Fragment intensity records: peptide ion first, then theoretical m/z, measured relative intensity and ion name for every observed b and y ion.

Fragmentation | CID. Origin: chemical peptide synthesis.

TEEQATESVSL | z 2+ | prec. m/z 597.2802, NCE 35
219.134	76	y2
231.098	8	b2
318.202	8	y3
360.140	4	b3
405.234	60	y4
488.199	32	b4
534.277	100	y5
559.236	92	b5
635.325	72	y6
660.284	92	b6
706.362	20	y7
789.326	92	b7
834.420	8	y8
876.358	12	b8
963.463	12	y9
975.427	88	b9
1062.459	16	b10

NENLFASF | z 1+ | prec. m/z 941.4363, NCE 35
324.155	1	y3
358.136	8	b3
471.224	35	y4
584.308	20	y5
618.288	52	b5
689.325	87	b6
698.351	14	y6
776.357	100	b7
827.393	2	y7

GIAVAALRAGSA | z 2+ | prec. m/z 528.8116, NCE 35
171.113	9	b2
177.087	13	y2
234.108	6	y3
242.150	28	b3
287.669	9	y6^2
305.146	21	y4
341.218	32	b4
358.706	2	y8^2
376.742	4	b8^2
408.240	10	y9^2
412.255	44	b5
440.772	21	b10^2
443.759	21	y10^2
461.247	92	y5
483.293	64	b6
484.288	95	b11^2
500.301	14	y11^2
574.331	59	y6
596.377	61	b7
645.368	65	y7
716.405	97	y8
752.478	100	b8
815.473	19	y9
823.515	27	b9
880.536	48	b10
886.510	13	y10

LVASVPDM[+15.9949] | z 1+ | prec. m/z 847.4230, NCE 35
281.080	4	y2
378.133	100	y3
470.297	7	b5
477.201	3	y4
564.233	3	y5
635.271	4	y6
682.377	3	b7

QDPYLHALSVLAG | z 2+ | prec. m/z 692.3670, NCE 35
244.093	1	b2
260.160	5	y3
446.261	2	y5
504.209	6	b4
513.256	6	b9^2
562.790	16	b10^2
570.824	3	y11^2
617.293	6	b5
619.332	63	b11^2
628.338	2	y12^2
630.382	2	y7
654.851	100	b12^2
754.352	1	b6
767.441	2	y8
825.389	2	b7
938.473	9	b8
1025.505	4	b9
1124.573	17	b10
1140.641	6	y11
1237.658	1	b11

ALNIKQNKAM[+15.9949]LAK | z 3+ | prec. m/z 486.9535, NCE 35
185.128	6	b2
396.226	2	y7^2
455.777	2	b8^2
460.255	6	y8^2
478.269	2	y4
540.350	2	b5
549.307	7	y5
564.813	1	b10^2
637.866	100	y11^2
656.874	3	b12^2
694.408	3	y12^2

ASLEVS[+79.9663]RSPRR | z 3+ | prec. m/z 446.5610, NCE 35
159.076	9	b2
166.114	1	y2^2
175.119	21	y1
214.640	60	y3^2
258.156	2	y4^2
272.160	7	b3
331.220	5	y2
336.207	3	y5^2
401.203	11	b4
412.189	11	b7^2
419.706	42	y6^2
428.273	51	y3
455.705	4	b8^2
469.240	59	y7^2
500.271	3	b5
504.232	8	b9^2
515.305	1	y4
533.761	85	y8^2
582.282	14	b10^2
590.303	100	y9^2
633.819	28	y10^2
667.270	1	b6
910.403	4	b8

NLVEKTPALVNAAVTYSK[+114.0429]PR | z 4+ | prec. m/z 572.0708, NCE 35
201.119	1	y4^3
228.134	7	b2
257.658	1	y3^2
272.172	5	y2
327.203	5	b3
343.198	1	b6^2
369.537	1	y9^3
382.706	2	y5^2
407.551	1	y10^3
427.243	2	b8^2
433.230	3	y6^2
440.574	3	y11^3
456.245	2	b4
478.268	3	y12^3
482.764	2	y7^2
483.785	4	b9^2
501.947	2	y13^3
514.310	6	y3
518.283	3	y8^2
533.319	24	b10^2
534.298	9	y14^3
553.801	13	y9^2
584.340	2	b5
590.340	1	b11^2
601.342	17	y4
610.823	16	y10^2
625.859	3	b12^2
653.693	28	y17^3
660.357	8	y11^2
661.377	3	b13^2
672.037	3	b18^3
685.388	4	b6
686.716	100	y18^3
704.388	1	b19^3
710.912	2	b14^2
716.899	4	y12^2
724.411	2	y19^3
752.418	3	y13^2
761.435	1	b15^2
764.405	5	y5
800.944	4	y14^2
851.468	1	y15^2
853.478	2	b8
865.453	4	y6
964.521	1	y7
966.562	1	b9

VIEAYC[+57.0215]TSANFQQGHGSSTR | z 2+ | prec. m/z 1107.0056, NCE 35
342.202	3	b3
363.199	12	y3
413.239	14	b4
450.231	12	y4
507.252	58	y5
552.763	6	y10^2
576.303	8	b5
609.784	4	y11^2
644.311	32	y6
645.303	21	y12^2
688.819	6	y13^2
701.333	100	y7
736.333	10	b6
739.343	6	y14^2
819.358	36	y15^2
829.391	66	y8
837.381	14	b7
853.883	5	b15^2
882.394	17	b16^2
900.890	18	y16^2
924.413	7	b8
925.910	14	b17^2
936.408	87	y17^2
957.450	65	y9
995.450	5	b9
1000.929	66	y18^2
1019.950	1	b19^2
1057.471	17	y19^2
1104.518	4	y10
1109.493	1	b10
1218.561	79	y11
1256.562	21	b11
1289.598	48	y12
1376.630	85	y13
1384.620	13	b12
1477.678	65	y14
1512.679	7	b13
1569.700	3	b14
1637.708	43	y15
1706.759	35	b15
1763.781	10	b16
1800.772	8	y16
1850.813	12	b17
1937.845	2	b18

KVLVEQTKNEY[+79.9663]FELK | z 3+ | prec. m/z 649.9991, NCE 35
228.171	2	b2
260.197	12	y2
268.658	1	y4^2
341.255	3	b3
349.216	1	b6^2
389.239	2	y3
390.172	3	y5^2
440.323	6	b4
454.694	3	y6^2
463.787	1	b8^2
511.715	4	y7^2
520.809	5	b9^2
536.308	10	y4
569.366	4	b5
575.763	8	y8^2
585.330	8	b10^2
626.286	9	y9^2
690.316	2	y10^2
697.424	4	b6
706.845	3	b11^2
754.837	8	y11^2
779.338	7	y5
780.379	7	b12^2
798.472	6	b7
804.371	25	y12^2
844.900	26	b13^2
860.913	69	y13^2
901.442	10	b14^2
908.380	4	y6
910.448	100	y14^2
926.567	4	b8
1022.423	14	y7
1040.610	2	b9
1150.518	2	y8
1169.652	1	b10
1251.566	1	y9

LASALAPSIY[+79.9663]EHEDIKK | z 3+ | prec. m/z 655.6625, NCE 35
272.160	2	b3
343.198	2	b4
388.292	2	y3
456.282	5	b5
503.319	1	y4
527.319	6	b6
671.308	1	y10^2
711.404	2	b8
719.834	33	y11^2
755.353	46	y12^2
811.895	33	y13^2
847.413	14	y14^2
890.930	100	y15^2
926.448	8	y16^2

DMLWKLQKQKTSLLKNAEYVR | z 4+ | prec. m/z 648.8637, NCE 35
219.129	12	y3^2
247.075	11	b2
274.187	2	y2
283.650	2	y4^2
319.169	1	y5^2
331.522	1	y8^3
337.670	1	b5^2
348.528	2	b8^3
360.159	8	b3
369.217	4	y9^3
376.190	5	y6^2
391.215	2	b9^3
394.212	2	b6^2
398.228	2	y10^3
431.910	3	y11^3
433.913	2	b10^3
437.251	17	y3
440.238	9	y7^2
458.241	3	b7^2
467.595	3	b11^3
474.609	4	y12^3
496.780	6	y8^2
517.295	5	y13^3
522.289	4	b8^2
534.301	6	b13^3
546.238	10	b4
553.322	5	y9^2
559.993	12	y14^3
566.293	33	y4
586.318	16	b9^2
596.838	17	y10^2
602.679	17	y15^3
614.694	26	b15^3
637.330	54	y5
640.374	51	y16^3
650.366	1	b10^2
674.333	6	b5
676.387	21	b17^3
683.072	31	y17^3
700.890	11	b11^2
711.409	19	y12^2
719.401	10	b18^3
744.406	9	b12^2
745.099	80	y18^3
751.373	65	y6
773.756	9	b19^3
775.438	15	y13^2
782.793	100	y19^3
787.417	15	b6
800.948	27	b13^2
806.779	12	b20^3
826.474	7	y20^3
839.486	11	y14^2
857.490	62	b14^2
879.468	16	y7
903.515	6	y15^2
915.476	7	b7
921.537	30	b15^2
960.057	9	y16^2
992.552	4	y8
1014.077	2	b17^2
1024.105	4	y17^2
1043.571	4	b8
1078.598	2	b18^2
1171.629	2	b9

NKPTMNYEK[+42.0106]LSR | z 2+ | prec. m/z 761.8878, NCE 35
243.145	5	b2
262.151	2	y2
375.235	2	y3
545.341	5	y4
572.286	3	b5
640.819	49	y10^2
674.383	4	y5
674.832	2	b11^2
686.329	1	b6
704.866	12	y11^2
837.446	5	y6
951.489	9	y7
978.435	2	b8
1082.530	5	y8
1148.541	1	b9
1183.578	5	y9
1261.625	2	b10
1280.630	100	y10
1348.657	1	b11